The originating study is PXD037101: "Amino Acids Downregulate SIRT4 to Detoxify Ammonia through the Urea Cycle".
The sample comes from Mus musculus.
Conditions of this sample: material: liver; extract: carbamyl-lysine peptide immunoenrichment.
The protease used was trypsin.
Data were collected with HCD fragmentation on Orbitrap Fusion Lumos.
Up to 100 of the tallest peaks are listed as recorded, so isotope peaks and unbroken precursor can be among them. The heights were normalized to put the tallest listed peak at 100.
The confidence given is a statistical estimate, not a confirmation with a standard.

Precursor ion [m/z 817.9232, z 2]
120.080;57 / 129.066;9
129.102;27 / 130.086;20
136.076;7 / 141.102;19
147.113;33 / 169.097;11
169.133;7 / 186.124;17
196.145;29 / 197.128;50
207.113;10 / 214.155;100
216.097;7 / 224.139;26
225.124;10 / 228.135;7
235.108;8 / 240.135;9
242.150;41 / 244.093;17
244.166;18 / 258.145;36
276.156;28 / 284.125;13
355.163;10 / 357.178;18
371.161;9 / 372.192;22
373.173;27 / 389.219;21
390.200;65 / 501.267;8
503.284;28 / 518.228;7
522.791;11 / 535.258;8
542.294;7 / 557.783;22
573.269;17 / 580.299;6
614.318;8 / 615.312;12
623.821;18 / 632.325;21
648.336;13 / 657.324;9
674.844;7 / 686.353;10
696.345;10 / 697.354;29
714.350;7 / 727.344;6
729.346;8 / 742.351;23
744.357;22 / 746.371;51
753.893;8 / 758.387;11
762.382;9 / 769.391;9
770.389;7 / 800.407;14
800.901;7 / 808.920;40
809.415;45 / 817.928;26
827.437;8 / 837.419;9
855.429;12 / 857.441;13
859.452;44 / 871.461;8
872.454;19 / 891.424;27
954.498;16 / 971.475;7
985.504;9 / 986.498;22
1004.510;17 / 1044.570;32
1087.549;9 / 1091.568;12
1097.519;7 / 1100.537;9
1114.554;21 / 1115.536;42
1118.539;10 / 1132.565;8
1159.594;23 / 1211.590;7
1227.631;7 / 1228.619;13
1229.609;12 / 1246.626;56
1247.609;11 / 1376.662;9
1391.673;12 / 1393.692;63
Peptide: QLFSDK[+57.0215]LNEINEK
Probability: 90%
Next best: nothing close
PTMs: carbamidomethylation on K6
Precursor error: +0.4 ppm
Explained intensity: 70%
Cleavages seen: 12 of 12
From protein: Carbamoyl-phosphate synthase [ammonia], mitochondrial (Cps1, Q8C196)
Taxon: Mus musculus
Neutral mass: 1633.832 Da
Residues whose order the peaks leave open: none
Annotated peaks: 147.11 = y_1 | 276.16 = y_2 | 390.20 = y_3 | 503.28 = y_4 | 632.33 = y_5 | 746.37 = y_6 | 859.45 = y_7 | 1044.57 = y_8 | 522.79 = y_8++ | 1159.59 = y_9 | 580.30 = y_9++ | 1246.63 = y_10 | 623.82 = y_10++ | 1393.69 = y_11 | 697.35 = y_11++ | 753.89 = y_12++ | 242.15 = b_2 | 389.22 = b_3 | 1132.57 = b_9 | 129.10 = y_1-H2O | 130.09 = y_1-NH3 | 258.15 = y_2-H2O | 373.17 = y_3-NH3 | 614.32 = y_5-H2O | 729.35 = y_6-NH3 | 615.31 = y_10-NH3++ | 1376.66 = y_11-NH3 | 224.14 = b_2-H2O | 225.12 = b_2-NH3 | 372.19 = b_3-NH3 | 573.27 = b_5-H2O | 758.39 = b_6-H2O | 871.46 = b_7-H2O | 872.45 = b_7-NH3 | 985.50 = b_8-H2O | 986.50 = b_8-NH3 | 1114.55 = b_9-H2O | 1115.54 = b_9-NH3 | 557.78 = b_9-H2O++ | 1227.63 = b_10-H2O | 1228.62 = b_10-NH3 | 214.16 = a_2 | 808.92 = prec-H2O++ | 809.42 = prec-NH3++ | 817.93 = prec++ | 207.11 = FS-CO internal | 216.10 = NE-CO internal | 228.14 = LN internal | 235.11 = FS internal | 244.09 = NE internal | 357.18 = LNE internal | 501.27 = SDK[+57.0215]L internal | 542.29 = K[+57.0215]LNE internal | 120.08 = immonium F